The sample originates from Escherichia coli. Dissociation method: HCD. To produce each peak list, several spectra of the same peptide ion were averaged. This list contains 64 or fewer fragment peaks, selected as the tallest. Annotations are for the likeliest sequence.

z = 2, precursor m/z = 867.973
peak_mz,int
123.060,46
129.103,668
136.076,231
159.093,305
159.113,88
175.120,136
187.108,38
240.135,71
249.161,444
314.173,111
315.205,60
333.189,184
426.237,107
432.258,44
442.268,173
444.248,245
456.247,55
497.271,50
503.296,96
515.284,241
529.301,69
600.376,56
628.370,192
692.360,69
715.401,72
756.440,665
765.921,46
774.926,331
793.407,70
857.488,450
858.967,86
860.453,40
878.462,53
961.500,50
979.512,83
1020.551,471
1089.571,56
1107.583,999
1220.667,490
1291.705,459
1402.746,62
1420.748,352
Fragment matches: 175.12 = y1 +R; 333.19 = y3 +GT; 432.26 = y4 +V; 503.30 = y5 +A; 756.44 = y8 +PGV; 857.49 = y9 +T; 1020.55 = y10 +Y; 1107.58 = y11 +S; 1220.67 = y12 +L; 1291.71 = y13 +A; 1420.75 = y14 +E; 774.93 = y15++ +K; 187.11 = b2 +SV; 315.21 = b3 +K; 444.25 = b4 +E; 515.28 = b5 +A; 628.37 = b6 +L; 715.40 = b7 +S; 878.46 = b8 +Y; 979.51 = b9 +T; 1089.57 = y11-H2O; 765.92 = y15-H2O++; 426.24 = b4-H2O; 497.27 = b5-H2O; 860.45 = b8-H2O; 961.50 = b9-H2O; 159.11 = a2; 600.38 = a6; 858.97 = precursor-H2O++; 314.17 = int. EAL; 442.27 = int. KEAL; 136.08 = immonium Y
Putative IDs: {"SVKEALSYTPGVAVGTR": "99%"}
Modified residues: none
Explained intensity: 78%
Stretches of unproven order: S1-V2, P10-V12, G15-T16